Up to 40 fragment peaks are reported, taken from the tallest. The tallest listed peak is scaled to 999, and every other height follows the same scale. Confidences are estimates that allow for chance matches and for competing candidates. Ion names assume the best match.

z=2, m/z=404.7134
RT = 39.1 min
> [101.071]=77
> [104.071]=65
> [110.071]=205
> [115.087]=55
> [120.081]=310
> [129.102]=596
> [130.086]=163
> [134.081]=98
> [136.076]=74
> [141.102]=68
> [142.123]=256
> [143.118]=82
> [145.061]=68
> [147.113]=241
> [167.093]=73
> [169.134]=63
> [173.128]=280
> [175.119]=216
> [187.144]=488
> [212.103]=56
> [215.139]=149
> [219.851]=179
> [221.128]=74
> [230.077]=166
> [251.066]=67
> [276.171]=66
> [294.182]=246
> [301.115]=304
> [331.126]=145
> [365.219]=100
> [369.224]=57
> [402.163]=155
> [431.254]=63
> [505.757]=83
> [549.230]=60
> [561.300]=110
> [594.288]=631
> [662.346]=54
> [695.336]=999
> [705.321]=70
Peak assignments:
- 147.11: y1
- 294.18: y2
- 365.22: y3
- 594.29: y5
- 695.34: y6
- 215.14: b2
- 129.10: y1-H2O
- 130.09: y1-NH3
- 276.17: y2-H2O
- 187.14: a2
- 230.08: int. GD[+57.0215]
- 301.12: int. GD[+57.0215]A
- 331.13: int. TGD[+57.0215]
- 402.16: int. TGD[+57.0215]A
- 120.08: imm(F)
Peptide call: ITGD[+57.0215]AFK [75%]

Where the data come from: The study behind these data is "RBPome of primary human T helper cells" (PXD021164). Source organism: Homo sapiens. The study maps RNA-binding proteins (the RBPome) of primary T helper cells by UV crosslinking followed by oligo-dT RNA interactome capture and orthogonal organic phase separation. This human RNA interactome capture subset compares UV-crosslinked with non-crosslinked CD4+ T cell blasts cultured under TH0 conditions from separate donors, plus one induced regulatory T cell sample. Sample conditions: material: CD4+ T helper cells (TH0 culture); treatment: UV crosslinking; extract: oligo-dT RNA interactome capture eluate, RNase treated. The digestion used trypsin. Run on Q Exactive HF, fragmented with HCD.